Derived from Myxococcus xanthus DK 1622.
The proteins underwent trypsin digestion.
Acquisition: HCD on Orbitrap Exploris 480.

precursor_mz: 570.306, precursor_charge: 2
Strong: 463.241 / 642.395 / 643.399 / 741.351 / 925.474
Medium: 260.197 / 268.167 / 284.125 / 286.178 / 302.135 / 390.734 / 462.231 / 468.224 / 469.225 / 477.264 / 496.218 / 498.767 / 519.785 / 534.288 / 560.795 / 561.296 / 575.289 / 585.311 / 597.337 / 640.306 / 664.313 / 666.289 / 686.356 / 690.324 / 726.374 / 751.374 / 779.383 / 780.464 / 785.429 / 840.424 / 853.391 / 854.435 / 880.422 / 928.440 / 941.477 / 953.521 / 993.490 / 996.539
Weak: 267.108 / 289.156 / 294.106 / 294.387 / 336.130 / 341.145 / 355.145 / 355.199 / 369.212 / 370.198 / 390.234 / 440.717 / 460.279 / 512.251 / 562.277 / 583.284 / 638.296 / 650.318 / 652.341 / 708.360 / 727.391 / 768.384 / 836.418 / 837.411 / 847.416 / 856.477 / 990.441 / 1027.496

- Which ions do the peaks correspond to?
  {"y2": 260.197, "y4": 460.279, "y5": 597.337, "y6": 726.374, "y7": 854.435, "y8": 925.474, "y8(2+)": 463.241, "y9(2+)": 519.785, "b3": 286.178, "b7": 751.374, "b8": 880.422, "b8(2+)": 440.717, "b9": 993.490, "y6-H2O": 708.360, "y7-H2O": 836.418, "y7-NH3": 837.411, "b3-H2O": 268.167, "prec-H2O(2+)": 561.296}

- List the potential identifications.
  #1 TLAQEHAELK (99%)
Looks chimeric with: AETVTGASYSR (2+, m/z 571.28): b3 302.135, y4 512.251, y5 583.284, y6 640.306, y7 741.351, y8 840.424